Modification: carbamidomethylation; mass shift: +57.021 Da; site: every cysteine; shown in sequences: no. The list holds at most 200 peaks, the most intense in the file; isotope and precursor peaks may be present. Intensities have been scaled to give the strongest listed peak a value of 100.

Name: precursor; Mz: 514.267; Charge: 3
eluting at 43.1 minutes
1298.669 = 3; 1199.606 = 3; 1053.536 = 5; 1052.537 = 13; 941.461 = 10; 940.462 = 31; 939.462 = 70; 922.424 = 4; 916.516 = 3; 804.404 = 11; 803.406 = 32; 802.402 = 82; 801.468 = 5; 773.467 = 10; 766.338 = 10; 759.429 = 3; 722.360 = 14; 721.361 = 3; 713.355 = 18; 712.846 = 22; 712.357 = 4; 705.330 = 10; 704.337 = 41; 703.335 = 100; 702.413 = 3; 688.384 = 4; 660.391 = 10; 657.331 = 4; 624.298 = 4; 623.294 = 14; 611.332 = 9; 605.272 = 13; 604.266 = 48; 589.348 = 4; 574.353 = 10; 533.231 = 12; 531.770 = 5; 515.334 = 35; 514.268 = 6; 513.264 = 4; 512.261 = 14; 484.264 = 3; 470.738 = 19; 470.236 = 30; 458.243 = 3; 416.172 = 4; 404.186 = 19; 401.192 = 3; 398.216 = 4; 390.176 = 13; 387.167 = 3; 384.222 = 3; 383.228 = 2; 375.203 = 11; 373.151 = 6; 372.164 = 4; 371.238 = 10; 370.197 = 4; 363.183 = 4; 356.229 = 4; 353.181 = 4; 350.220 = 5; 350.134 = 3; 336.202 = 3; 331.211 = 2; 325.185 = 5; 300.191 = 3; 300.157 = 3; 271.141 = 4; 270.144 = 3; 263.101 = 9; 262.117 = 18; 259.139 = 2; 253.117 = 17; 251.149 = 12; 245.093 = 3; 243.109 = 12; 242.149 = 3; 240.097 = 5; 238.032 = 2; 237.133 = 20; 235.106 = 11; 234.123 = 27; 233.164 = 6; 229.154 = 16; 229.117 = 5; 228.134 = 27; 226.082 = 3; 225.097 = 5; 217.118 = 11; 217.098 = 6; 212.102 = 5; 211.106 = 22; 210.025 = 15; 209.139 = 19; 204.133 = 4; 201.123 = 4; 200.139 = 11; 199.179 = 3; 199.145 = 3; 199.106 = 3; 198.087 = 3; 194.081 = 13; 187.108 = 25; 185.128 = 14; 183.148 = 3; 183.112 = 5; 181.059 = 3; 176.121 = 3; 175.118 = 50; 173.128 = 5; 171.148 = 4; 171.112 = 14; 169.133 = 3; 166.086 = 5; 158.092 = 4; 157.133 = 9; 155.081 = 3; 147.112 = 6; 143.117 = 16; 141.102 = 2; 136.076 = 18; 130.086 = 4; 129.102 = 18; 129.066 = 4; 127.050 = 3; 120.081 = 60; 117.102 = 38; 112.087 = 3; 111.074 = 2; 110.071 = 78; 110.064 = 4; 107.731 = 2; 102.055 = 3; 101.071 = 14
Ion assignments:
y1 +R	175.118
y3 +ND	404.186
y4 +E	533.231
y5 +A	604.266
y6 +V	703.335
y7 +V	802.402
y8 +H	939.462
y8++	470.236
y9 +I	1052.537
y10 +F	1199.606
y11++ +N	657.331
y12++ +Q	721.361
b2 +VQ	228.134
b6++	370.197
y1-NH3	158.092
y12-H2O++	712.357
y12-NH3++	712.846
b2-NH3	211.106
b6-NH3	722.360
a2	200.139
precursor+++	514.268
internal VA-CO	143.117
internal VA	171.112
internal VV-CO	171.148
internal VV	199.145
internal HV-CO	209.139
internal NF-CO	234.123
internal HV	237.133
internal QN	243.109
internal IH	251.149
internal NF	262.117
internal VAE	300.157
internal HVV	336.202
internal IHV	350.220
internal NFI	375.203
internal QNF	390.176
internal FIH	398.216
internal NFIH	512.261
imm(Q)	101.071
imm(E)	102.055
imm(H)	110.071
imm(R-NH3)	112.087
imm(F)	120.081
imm(H) isotope	111.074
y1 isotope	176.121
y8++ isotope	470.738
internal NFIH isotope	513.264
y5 isotope	605.272
y6 isotope	704.337
y7 isotope	803.406
y7 2nd isotope	804.404
y8 isotope	940.462
y8 2nd isotope	941.461
y9 isotope	1053.536
Matches:
1) VQNFIHVVAENDR | 99%
PTMs: none
Chemical formula: C67H105N21O21
Calculated mass: 1539.7794 Da
Bond coverage: 11 of 12
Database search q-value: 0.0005
Residues whose order the peaks leave open: N11-D12

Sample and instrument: Digestion of the proteins employed trypsin. Run on Q Exactive.